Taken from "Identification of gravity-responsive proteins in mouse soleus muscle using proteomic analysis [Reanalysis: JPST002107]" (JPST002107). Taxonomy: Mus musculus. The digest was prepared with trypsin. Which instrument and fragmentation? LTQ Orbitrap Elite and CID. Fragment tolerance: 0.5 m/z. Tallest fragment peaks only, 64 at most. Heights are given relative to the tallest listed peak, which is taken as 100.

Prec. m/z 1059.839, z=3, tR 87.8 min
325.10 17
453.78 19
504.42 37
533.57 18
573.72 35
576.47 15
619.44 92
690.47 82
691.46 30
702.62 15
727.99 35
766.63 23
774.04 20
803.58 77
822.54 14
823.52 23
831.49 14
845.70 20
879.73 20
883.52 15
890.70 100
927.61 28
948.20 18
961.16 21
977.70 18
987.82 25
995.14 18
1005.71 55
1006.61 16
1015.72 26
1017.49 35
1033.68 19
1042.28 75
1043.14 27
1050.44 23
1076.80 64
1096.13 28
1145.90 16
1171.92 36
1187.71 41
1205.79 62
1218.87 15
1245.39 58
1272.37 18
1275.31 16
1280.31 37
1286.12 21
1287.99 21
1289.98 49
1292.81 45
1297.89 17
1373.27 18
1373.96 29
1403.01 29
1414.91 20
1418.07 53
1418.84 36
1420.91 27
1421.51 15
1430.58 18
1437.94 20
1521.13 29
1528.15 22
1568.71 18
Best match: M(+15.99)VALMQEKNDLQLQVQSEADSLADAEER
Confidence: moderate, 75%
Close rivals: MVALM(+15.99)QEKNDLQLQVQSEADSLADAEER (very weak, 20%)
Protein: Myosin-1 (Myh1, Q5SX40)
Location: 884-911
Protein's organism: Mus musculus
Neutral mass: 3176.495 Da
Annotation (best match):
325.10 17 ?
453.78 19 ?
504.42 37 y4
533.57 18 ?
573.72 35 ?
576.47 15 ?
619.44 92 y5
690.47 82 y6 or b6
691.46 30 ?
702.62 15 ?
727.99 35 ?
766.63 23 ?
774.04 20 ?
803.58 77 y7
822.54 14 ?
823.52 23 ?
831.49 14 ?
845.70 20 ?
879.73 20 b15^2+
883.52 15 ?
890.70 100 y8
927.61 28 ?
948.20 18 ?
961.16 21 ?
977.70 18 ?
987.82 25 ?
995.14 18 ?
1005.71 55 y9
1006.61 16 y9 isotope
1015.72 26 ?
1017.49 35 ?
1033.68 19 a9
1042.28 75 ?
1043.14 27 ?
1050.44 23 y19-H2O^2+
1076.80 64 y10
1096.13 28 ?
1145.90 16 ?
1171.92 36 ?
1187.71 41 ?
1205.79 62 y11
1218.87 15 ?
1245.39 58 ?
1272.37 18 ?
1275.31 16 ?
1280.31 37 b23^2+
1286.12 21 ?
1287.99 21 ?
1289.98 49 b11
1292.81 45 y12
1297.89 17 ?
1373.27 18 b25^2+
1373.96 29 ?
1403.01 29 ?
1414.91 20 ?
1418.07 53 b12
1418.84 36 ?
1420.91 27 y13
1421.51 15 ?
1430.58 18 ?
1437.94 20 b26^2+
1521.13 29 ?
1528.15 22 ?
1568.71 18 ?